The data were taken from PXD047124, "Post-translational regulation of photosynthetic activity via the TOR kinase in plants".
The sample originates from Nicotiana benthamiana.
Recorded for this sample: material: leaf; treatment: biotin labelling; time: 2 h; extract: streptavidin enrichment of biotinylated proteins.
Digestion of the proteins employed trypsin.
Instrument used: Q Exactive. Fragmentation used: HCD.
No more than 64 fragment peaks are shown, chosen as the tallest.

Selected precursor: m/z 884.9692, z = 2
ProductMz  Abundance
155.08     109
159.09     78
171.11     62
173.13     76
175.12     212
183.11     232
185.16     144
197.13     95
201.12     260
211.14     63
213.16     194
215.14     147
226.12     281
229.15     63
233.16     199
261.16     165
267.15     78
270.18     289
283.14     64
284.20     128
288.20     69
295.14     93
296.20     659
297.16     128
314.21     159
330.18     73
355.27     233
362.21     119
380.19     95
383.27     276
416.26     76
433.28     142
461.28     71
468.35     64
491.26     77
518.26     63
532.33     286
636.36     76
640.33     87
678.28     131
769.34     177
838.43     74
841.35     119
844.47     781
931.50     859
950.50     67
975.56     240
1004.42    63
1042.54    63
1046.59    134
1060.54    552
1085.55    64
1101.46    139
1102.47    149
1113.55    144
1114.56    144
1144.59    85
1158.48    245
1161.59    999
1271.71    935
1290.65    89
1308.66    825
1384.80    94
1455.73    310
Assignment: VTLFFTESPTNPFLR
ID confidence: very high
Modifications: none
Molecular formula: C84H125N19O23
Precursor mass error: +2.4 ppm
Backbone bonds with an ion: 10 of 14
Order not fixed by the main ion series: V1-T2, P9-N11, P12-F13
Annotated peaks: a2 = 173.13, y1 = 175.12, b2-H2O = 183.11, internal-TL-H2O = 197.13, b2 = 201.12, internal-TL = 215.14, internal-LF-CO = 233.16, internal-LF = 261.16, internal-FF-CO = 267.15, y2 = 288.20, internal-FF = 295.14, b3-H2O = 296.20, b3 = 314.21, internal-TLF = 362.21, a4 = 433.28, b4 = 461.28, y4 = 532.33, b7 = 838.43, y7 = 844.47, y8 = 931.50, y9-H2O = 1042.54, y9 = 1060.54, y10 = 1161.59, y11-H2O = 1290.65, y11 = 1308.66, y12 = 1455.73